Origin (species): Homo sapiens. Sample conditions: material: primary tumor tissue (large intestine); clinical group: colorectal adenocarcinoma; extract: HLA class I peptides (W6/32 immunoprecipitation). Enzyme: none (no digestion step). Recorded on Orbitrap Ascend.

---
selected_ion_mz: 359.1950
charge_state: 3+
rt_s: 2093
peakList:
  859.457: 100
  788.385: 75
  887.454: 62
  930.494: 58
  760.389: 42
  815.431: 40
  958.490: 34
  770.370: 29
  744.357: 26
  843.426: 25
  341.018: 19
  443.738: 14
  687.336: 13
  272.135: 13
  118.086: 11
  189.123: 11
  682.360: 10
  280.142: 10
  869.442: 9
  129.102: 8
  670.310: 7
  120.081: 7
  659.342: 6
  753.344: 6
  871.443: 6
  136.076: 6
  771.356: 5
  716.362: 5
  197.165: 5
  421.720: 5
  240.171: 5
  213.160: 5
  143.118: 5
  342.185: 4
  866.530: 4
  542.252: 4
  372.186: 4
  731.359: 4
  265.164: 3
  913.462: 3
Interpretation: RDMRQTVAV
Confidence in the match: very high
Modified residues: none
Theoretical neutral mass: 1074.5604 Da
Precursor mass error: +2.6 ppm
Measured neutral mass: 1074.563 Da
Peaks accounted for: [(118.09, "y1"), (189.12, "y2"), (272.14, "b2"), (280.14, "b4++"), (542.25, "b4-NH3"), (659.34, "a5"), (670.31, "b5-NH3"), (687.34, "b5"), (760.39, "a6"), (770.37, "b6-H2O"), (771.36, "b6-NH3"), (788.39, "b6"), (859.46, "a7"), (869.44, "b7-H2O"), (887.45, "b7"), (930.49, "a8"), (958.49, "b8")]